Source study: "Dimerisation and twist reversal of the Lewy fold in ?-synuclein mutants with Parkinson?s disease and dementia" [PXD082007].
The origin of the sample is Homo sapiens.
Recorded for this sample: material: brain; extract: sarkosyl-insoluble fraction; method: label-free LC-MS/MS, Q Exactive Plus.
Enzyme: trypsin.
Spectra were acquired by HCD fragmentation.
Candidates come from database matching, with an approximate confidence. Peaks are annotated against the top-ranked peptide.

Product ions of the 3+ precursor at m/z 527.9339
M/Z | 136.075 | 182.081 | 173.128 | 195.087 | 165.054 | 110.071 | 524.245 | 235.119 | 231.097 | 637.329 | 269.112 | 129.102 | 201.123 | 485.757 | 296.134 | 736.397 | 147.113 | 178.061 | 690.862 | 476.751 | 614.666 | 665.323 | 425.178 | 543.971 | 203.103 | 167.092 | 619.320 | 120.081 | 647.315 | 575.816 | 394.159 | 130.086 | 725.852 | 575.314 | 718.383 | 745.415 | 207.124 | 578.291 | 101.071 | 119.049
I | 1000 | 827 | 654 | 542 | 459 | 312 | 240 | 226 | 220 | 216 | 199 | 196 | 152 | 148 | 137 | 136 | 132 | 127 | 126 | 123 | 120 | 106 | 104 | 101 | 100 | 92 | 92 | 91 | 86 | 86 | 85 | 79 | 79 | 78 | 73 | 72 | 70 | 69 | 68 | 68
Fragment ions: y1 +Y (182.081) | y2 +S (269.112) | b2 +GH (195.087) | b3 +T (296.134) | b4 +E (425.178) | b5 +V (524.245) | b6 +I (637.329) | b7 +V (736.397) | b9^2 +PH (485.757) | b6-H2O (619.320) | b7-H2O (718.383) | b9-H2O^2 (476.751) | a2 (167.092) | internal-TE-CO (203.103) | internal-PH-CO (207.124) | internal-TE (231.097) | internal-PH (235.119) | internal-PHLTE (578.291) | internal-PHLTES (665.323) | H immonium (110.071) | Y immonium (136.075)
Suggested sequence: GHTEVIVPHLTESY, 0.99
PTMs: none
Theoretical neutral mass: 1580.7835 Da
Mass error: -2.3 ppm
Cleavages seen: 9 of 13
From protein: Ubiquitin-like modifier-activating enzyme 6 (UBA6, A0AVT1)
Location: 598-611
Measured neutral mass: 1580.780 Da
Termini: one end was not made by the enzyme